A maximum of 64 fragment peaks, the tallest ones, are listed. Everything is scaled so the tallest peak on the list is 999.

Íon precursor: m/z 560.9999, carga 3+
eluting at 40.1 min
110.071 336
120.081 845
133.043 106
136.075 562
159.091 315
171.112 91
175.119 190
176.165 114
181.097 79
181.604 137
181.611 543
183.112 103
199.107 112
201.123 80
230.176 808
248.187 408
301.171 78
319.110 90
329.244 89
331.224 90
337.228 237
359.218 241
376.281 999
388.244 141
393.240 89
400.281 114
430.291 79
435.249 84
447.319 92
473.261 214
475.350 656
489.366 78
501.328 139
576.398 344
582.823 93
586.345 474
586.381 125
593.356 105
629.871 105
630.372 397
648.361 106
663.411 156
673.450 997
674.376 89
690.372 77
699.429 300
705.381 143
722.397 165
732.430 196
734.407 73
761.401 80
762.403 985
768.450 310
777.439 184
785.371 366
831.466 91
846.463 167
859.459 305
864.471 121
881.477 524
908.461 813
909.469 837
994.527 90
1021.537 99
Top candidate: [+229.1629]-GTPYGGFVPTVK[+229.1629]
Confidence: 0.99
Modifications: a TMT 6/10/11-plex tag on the N-terminus and a TMT 6/10/11-plex tag on K12 | Molecular formula: C74[13C]8H127N15[15N]2O20 | Share of listed intensity explained: 43% | Cleavages seen: 9 of 11 | Protein: Altronate dehydratase (uxaA, P42604) | Location: 417-428 | Organism: Escherichia coli
Annotation:
mz,ion
376.281,y1
673.450,y4
762.403,b6
120.081,F immonium
909.469,b7
475.350,y2
136.075,Y immonium
881.477,a7
576.398,y3
337.228,y4²⁺
705.381,b5
388.244,b2
648.361,b4
734.407,a6

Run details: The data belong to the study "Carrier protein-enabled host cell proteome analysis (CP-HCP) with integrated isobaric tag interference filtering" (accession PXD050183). Derived from Escherichia coli. Conditions of this sample: strain: DH5-alpha; material: cell lysate digest; medium: LB broth. The peptides result from digestion with trypsin. MS instrument: Orbitrap Fusion | fragmentation: HCD.